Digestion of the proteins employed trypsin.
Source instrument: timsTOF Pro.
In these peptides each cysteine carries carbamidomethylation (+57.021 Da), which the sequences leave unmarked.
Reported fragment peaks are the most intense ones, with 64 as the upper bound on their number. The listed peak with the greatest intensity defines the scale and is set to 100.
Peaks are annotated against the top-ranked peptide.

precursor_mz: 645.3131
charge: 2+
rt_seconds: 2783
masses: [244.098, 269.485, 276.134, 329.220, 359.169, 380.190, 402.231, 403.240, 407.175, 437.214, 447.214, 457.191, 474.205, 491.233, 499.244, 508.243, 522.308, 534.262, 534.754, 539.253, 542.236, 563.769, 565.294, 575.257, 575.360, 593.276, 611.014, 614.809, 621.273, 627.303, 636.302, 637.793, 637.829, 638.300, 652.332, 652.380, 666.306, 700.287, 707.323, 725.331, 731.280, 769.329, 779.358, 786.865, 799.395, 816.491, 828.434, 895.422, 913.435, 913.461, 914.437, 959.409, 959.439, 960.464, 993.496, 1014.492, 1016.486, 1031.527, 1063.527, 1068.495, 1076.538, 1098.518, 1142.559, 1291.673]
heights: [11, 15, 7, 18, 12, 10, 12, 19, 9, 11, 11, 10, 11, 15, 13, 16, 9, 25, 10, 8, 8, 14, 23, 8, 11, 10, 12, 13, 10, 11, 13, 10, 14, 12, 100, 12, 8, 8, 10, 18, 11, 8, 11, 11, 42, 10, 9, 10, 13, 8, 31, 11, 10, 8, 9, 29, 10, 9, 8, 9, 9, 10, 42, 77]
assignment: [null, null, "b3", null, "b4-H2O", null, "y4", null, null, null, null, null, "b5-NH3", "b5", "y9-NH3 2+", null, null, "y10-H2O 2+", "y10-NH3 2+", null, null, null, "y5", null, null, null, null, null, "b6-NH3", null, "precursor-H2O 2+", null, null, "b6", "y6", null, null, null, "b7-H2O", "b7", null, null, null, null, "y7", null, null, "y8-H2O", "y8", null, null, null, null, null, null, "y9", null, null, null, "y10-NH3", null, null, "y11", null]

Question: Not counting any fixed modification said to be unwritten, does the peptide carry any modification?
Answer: No, nothing to report.

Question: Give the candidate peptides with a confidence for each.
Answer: FGATNFSYSPAK - 99%

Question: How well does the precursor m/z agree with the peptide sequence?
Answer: Calculation gives m/z 645.3117, hence an error of +2.2 ppm.